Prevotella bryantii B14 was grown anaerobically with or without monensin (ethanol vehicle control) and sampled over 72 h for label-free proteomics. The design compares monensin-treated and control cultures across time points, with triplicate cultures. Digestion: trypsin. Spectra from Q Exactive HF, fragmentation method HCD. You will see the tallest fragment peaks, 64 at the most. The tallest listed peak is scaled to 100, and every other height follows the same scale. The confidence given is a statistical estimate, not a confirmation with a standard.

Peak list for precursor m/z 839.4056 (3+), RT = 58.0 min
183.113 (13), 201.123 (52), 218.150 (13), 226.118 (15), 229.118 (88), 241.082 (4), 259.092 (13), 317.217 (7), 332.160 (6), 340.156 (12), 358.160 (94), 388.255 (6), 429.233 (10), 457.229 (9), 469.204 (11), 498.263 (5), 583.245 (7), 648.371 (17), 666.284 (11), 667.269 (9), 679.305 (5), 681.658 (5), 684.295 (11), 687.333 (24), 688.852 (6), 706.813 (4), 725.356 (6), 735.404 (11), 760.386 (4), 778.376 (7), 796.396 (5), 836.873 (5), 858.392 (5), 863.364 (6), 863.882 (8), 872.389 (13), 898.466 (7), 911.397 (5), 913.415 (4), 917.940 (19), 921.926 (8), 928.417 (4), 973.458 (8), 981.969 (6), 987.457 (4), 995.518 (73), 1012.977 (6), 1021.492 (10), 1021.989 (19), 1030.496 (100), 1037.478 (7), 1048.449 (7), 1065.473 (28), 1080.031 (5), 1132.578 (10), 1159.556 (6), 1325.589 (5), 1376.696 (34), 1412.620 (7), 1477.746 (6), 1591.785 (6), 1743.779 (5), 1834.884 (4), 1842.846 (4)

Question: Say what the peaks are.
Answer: 201.123: a2 | 218.150: y2 | 226.118: int. PQ | 229.118: b2 | 241.082: int. EE-H2O | 259.092: int. EE | 317.217: y3 | 332.160: int. PYA | 358.160: b3 | 388.255: y4 | 429.233: a4 | 457.229: b4 | 469.204: int. PQNE | 498.263: y9++ | 583.245: int. PQNEN | 648.371: y6 | 679.305: int. PYSPYA | 684.295: int. PQNENT | 688.852: y12++ | 735.404: y7 | 778.376: b7-H2O | 898.466: y8 | 917.940: y16++ | 973.458: y17-NH3++ | 981.969: y17++ | 995.518: y9 | 1021.492: y18-H2O++ | 1021.989: y18-NH3++ | 1030.496: y18++ | 1080.031: y19++ | 1132.578: y10 | 1376.696: y12 | 1477.746: y13 | 1591.785: y14 | 1834.884: y16

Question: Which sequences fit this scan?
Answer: VEEVPQNENTPFHPYSPYAVAK [confident, 99%]

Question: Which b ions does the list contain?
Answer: b2, b3 and b4.